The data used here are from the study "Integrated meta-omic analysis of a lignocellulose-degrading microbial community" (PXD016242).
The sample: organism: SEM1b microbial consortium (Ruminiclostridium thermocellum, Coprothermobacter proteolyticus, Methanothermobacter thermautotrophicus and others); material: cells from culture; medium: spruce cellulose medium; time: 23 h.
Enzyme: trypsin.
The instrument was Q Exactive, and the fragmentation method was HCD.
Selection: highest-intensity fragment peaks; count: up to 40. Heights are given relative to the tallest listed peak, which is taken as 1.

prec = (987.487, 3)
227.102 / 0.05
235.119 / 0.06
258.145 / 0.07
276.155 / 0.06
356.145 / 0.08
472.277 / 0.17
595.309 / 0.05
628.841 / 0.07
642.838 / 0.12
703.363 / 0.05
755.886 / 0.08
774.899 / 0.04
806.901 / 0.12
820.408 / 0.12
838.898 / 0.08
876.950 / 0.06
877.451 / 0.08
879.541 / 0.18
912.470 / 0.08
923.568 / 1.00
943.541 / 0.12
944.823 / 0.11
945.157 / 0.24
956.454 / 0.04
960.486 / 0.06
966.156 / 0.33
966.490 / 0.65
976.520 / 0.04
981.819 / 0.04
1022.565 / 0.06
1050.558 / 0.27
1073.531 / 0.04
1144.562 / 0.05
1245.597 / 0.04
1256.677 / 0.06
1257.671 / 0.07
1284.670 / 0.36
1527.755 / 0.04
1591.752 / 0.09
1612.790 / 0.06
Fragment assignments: y2 +EK = 276.155 | y4 +PV = 472.277 | y14++ = 838.898 | b5 = 595.309 | b9 = 1050.558 | b11 +PH = 1284.670 | b11++ = 642.838 | b13++ +PE = 755.886 | b14++ +E = 820.408 | b15++ +I = 876.950 | b16++ +A = 912.470 | b17++ +K = 976.520 | y2-H2O = 258.145 | y9-CH4SO = 1073.531 | y10-CH4SO = 1144.562 | y14-CH4SO = 1612.790 | y14-CH4SO++ = 806.901 | a9 = 1022.565 | a11 = 1256.677 | precursor-CH4SO+++ = 966.156 | precursor-NH3+++ = 981.819 | int PEE = 356.145 | b15++ isotope = 877.451 | precursor-CH4SO+++ isotope = 966.490 | a11 isotope = 1257.671
Assignment: [Gln->pyro-Glu]-QLLQELGREPHPEEIAKEM[Oxidation]NM[Oxidation]PVEK (confidence 0.90)
Modifications: cyclisation to pyroglutamate on the N-terminus, oxidation on M19 and oxidation on M21
Calculated monoisotopic mass: 2959.4419 Da
Explained intensity: 60%
Backbone bonds with an ion: 10 of 24
Neutral mass: 2959.439 Da
Order taken from the database: Q1-E5, L6-E9, P10-H11, P12-E13, E18-M21, P22-V23, E24-K25